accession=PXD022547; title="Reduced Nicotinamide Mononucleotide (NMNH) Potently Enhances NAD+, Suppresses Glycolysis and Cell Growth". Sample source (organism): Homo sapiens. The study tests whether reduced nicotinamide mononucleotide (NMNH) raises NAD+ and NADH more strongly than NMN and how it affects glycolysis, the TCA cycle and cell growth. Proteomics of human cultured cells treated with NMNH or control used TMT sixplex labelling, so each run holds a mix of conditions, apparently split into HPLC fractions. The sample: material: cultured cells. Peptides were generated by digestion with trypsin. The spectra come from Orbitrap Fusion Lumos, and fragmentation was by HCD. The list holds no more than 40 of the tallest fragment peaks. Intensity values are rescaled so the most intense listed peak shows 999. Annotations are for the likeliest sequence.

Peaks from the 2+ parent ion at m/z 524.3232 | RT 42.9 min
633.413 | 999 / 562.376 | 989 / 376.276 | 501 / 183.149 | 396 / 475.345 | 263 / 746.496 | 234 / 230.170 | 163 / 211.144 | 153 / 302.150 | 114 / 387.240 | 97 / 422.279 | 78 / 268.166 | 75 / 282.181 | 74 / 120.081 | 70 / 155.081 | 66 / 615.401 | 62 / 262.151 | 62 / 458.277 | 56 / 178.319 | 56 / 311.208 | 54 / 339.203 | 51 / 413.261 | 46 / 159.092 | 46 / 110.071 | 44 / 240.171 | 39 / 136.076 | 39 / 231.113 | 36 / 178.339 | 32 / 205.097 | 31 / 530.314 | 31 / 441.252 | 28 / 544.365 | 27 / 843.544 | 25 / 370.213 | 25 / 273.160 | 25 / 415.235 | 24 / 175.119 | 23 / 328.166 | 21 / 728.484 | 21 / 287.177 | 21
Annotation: 120.08: imm F, 155.08: int(GP), 183.15: int(PL-CO), 205.10: b2, 211.14: int(PL), 230.17: whole tag, 268.17: int(GPL), 282.18: int(PLA), 302.15: b3, 339.20: int(GPLA), 376.28: y1, 387.24: a4, 415.24: b4, 422.28: y6²⁺, 475.35: y2, 544.37: y3-H2O, 562.38: y3, 615.40: y4-H2O, 633.41: y4, 728.48: y5-H2O, 746.50: y5, 843.54: y6
Shortlist:
#1 FGPLASVK[+229.1629] (prob. 0.99)
Modifications: a TMT 6/10/11-plex tag on K8
Elemental formula: C47[13C]4H83N10[15N]O12
Theoretical neutral mass: 1046.6327 Da
Precursor mass error: -0.8 ppm
Intensity explained: 87%
Cleavages seen: 6 of 7
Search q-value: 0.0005
Species: Homo sapiens